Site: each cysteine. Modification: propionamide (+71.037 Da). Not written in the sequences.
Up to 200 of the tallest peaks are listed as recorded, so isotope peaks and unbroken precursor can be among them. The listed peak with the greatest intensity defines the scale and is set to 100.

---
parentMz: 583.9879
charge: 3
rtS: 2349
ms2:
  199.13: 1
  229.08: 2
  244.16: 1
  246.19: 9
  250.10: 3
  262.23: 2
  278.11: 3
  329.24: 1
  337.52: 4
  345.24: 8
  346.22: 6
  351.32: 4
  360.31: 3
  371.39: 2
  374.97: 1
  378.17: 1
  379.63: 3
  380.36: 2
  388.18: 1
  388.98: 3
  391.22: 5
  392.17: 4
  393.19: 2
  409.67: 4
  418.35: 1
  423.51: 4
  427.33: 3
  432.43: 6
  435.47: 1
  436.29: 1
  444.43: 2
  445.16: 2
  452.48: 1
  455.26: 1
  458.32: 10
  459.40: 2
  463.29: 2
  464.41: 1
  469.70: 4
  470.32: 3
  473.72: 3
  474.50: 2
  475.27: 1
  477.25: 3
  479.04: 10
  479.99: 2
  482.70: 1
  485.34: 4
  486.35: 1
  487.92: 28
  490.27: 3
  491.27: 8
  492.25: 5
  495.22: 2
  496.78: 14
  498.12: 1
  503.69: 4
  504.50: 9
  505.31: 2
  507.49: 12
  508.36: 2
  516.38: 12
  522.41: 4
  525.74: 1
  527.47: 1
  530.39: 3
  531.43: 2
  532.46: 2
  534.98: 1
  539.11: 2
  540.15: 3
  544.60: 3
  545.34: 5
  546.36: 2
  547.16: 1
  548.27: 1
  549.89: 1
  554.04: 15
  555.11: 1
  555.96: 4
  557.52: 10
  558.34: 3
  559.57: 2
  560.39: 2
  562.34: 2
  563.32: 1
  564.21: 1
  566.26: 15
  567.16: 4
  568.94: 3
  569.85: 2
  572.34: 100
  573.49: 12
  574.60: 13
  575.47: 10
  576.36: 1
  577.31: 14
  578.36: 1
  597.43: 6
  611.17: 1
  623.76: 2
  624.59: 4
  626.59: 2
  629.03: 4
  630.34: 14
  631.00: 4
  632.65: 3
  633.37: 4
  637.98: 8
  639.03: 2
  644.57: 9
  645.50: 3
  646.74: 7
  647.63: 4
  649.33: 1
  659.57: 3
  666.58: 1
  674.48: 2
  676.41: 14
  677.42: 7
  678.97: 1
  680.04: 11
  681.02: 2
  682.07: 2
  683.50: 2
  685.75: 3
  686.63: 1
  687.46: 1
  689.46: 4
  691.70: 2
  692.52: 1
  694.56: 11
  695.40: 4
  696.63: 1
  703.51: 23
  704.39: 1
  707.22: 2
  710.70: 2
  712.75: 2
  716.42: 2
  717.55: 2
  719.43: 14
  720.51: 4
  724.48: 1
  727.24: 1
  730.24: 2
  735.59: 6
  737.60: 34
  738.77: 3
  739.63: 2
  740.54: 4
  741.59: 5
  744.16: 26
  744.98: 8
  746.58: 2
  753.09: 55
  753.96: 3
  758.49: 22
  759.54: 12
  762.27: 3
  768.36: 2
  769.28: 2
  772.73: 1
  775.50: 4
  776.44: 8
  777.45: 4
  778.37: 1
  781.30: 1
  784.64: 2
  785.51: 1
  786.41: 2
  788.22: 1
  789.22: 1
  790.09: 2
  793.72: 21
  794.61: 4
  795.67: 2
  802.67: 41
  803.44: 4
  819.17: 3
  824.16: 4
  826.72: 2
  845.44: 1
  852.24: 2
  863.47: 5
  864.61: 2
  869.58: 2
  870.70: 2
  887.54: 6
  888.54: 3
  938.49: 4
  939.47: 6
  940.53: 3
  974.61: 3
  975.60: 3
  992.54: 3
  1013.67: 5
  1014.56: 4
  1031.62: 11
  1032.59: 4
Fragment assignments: 572.34 is b5; 753.09 is b14^2+; 802.67 is b15^2+; 487.92 is y9^2+ or b9-18^2+; 744.16 is b14-18^2+; 703.51 is b13^2+; 758.49 is y7; 554.04 is b10^2+; 496.78 is b9^2+; 719.43 is b6; 507.49 is y10-18^2+; 759.54 is y7 isotope; 516.38 is y10^2+; 573.49 is b5 isotope; 694.56 is b13-18^2+; 1031.62 is y10; 557.52 is y5; 458.32 is y4; 479.04 is y9-18^2+; 246.19 is y2; 644.57 is y6; 345.24 is y3; 776.44 is b7; 637.98 is b12-18^2+; 887.54 is y8; 863.47 is b8; 720.51 is b6 isotope; 1032.59 is y10 isotope; 777.45 is b7 isotope; 485.34 is b4; 645.50 is y6 isotope; 992.54 is b9; 558.34 is y5 isotope; 974.61 is y9; 888.54 is y8 isotope; 459.40 is y4 isotope; 864.61 is b8 isotope; 486.35 is b4 isotope
Proposed peptide: RTINSFGSENSVLVVK, almost certain
Molecular formula: C76H128N22O25
Calculated monoisotopic mass: 1748.9421 Da
Error: -0.1 ppm
Bond coverage: 12 of 15
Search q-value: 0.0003
Observed mass: 1748.942 Da

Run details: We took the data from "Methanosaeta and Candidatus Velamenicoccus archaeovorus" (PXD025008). Metaproteomics of a methanogenic limonene-degrading enrichment culture containing Methanosaeta and the Omnitrophica (OP3) epibiont Candidatus Velamenicoccus archaeovorus, to study its predatory metabolism. Two replicate cultures were split by differential centrifugation into three cell fractions (10kS cells, 100S aggregates, 100S cells), each separated by SDS-PAGE into 10 gel slices. Experimental condition: run type: fraction series; organism: Methanosaeta and Candidatus Velamenicoccus archaeovorus (enrichment culture); material: cells; medium: methanogenic medium with limonene as carbon source; fraction: gel slice 10. Digestion was done with trypsin. The measurements used LTQ Orbitrap Velos as the mass spectrometer and CID for fragmentation. The fragment scans are low resolution (about ±0.5 m/z).